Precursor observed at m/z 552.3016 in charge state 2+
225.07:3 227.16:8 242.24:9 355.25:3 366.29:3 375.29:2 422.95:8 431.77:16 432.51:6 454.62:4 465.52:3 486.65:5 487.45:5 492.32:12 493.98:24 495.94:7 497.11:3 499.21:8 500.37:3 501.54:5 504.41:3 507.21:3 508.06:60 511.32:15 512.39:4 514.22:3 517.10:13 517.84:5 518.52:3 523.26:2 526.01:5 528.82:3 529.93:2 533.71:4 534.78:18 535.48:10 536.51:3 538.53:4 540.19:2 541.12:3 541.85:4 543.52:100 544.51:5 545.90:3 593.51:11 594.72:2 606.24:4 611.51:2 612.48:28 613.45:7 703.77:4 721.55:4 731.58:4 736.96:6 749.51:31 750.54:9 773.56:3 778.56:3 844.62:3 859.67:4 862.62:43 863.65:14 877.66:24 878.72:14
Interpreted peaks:
y(2): 227.16
y(6): 511.32
y(7): 612.48
y(8): 749.51
y(9): 862.62
y(9) 2+: 431.77
b(2): 242.24
b(4): 492.32
b(5): 593.51
b(7): 721.55
b(8): 778.56
b(9): 877.66
b(10) 2+: 508.06
y(8)-H2O: 731.58
y(9)-H2O: 844.62
b(9)-H2O: 859.67
precursor-H2O 2+: 543.52
y(6) M+1: 512.39
y(7) M+1: 613.45
y(8) M+1: 750.54
y(9) M+1: 863.65
b(9) M+1: 878.72
Likeliest peptide: LQLHTGAGVHA 0.99
PTMs: none
Calculated mass: 1102.5883 Da
Bonds covered: 8 of 10
Precursor neutral mass: 1102.589 Da

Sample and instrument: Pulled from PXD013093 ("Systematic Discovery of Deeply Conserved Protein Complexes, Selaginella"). Derived from Selaginella moellendorffii. Recorded for this sample: run type: fraction series; material: green tissue; extract: native protein extract, size exclusion chromatography; fraction: SEC fraction 33. Digestion protease: trypsin. Acquisition was done on Orbitrap Fusion Lumos. Fragment tolerance: 0.5 m/z.